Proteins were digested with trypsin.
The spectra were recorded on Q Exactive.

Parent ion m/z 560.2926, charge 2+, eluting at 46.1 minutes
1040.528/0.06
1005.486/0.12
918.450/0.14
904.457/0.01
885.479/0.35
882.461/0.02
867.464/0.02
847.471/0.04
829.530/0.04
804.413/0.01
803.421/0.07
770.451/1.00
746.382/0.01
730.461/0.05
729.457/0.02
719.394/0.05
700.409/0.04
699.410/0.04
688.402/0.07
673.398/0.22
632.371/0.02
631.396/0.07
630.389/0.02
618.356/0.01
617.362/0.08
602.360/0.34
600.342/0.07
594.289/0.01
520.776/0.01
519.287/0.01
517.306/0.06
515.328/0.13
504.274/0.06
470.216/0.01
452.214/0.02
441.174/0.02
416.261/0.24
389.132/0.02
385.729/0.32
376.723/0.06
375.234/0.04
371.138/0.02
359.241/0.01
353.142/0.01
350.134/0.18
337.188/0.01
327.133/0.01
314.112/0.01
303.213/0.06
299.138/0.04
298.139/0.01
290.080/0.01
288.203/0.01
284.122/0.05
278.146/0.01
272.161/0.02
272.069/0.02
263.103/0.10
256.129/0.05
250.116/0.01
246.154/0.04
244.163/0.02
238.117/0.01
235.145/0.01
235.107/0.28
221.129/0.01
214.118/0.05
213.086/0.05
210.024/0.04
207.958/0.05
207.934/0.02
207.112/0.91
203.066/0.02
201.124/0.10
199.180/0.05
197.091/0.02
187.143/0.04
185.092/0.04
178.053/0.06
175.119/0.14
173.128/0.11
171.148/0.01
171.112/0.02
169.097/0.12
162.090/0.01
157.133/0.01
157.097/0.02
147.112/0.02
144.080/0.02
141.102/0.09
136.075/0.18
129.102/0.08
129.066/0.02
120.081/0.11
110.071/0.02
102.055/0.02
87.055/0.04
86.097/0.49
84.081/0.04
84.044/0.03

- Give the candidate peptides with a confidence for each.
  - SFDPASVGIAR [99%]

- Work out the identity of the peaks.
  770.45	y_8
207.11	a_2
86.10	imm L/I
885.48	y_9
602.36	y_6
385.73	y_8++
235.11	b_2
416.26	y_4
673.40	y_7
350.13	b_3
175.12	y_1
515.33	y_5
169.10	int PA
120.08	imm F
263.10	int FD
141.10	int PA-CO
129.10	int VG-CO
376.72	y_8-H2O++
284.12	int DPA
213.09	int DP
256.13	int PAS
246.15	y_2
185.09	int DP-CO
171.11	int GI
157.10	int VG
867.46	y_9-H2O
238.12	int PAS-H2O
359.24	y_3

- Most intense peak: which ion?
  The peak at m/z 770.451 is the ion y_8, which here means the last 8 residues (PASVGIAR), charge 1+.

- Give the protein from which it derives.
  Anthranilate phosphoribosyltransferase (trpD, A0A9R0NU66), residues 252 to 262.

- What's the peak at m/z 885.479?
  m/z 885.479 = y_9; the last 9 residues (DPASVGIAR), charge 1+.

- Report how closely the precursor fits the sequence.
  The mass error is -1.2 ppm, as the calculated m/z is 560.2933.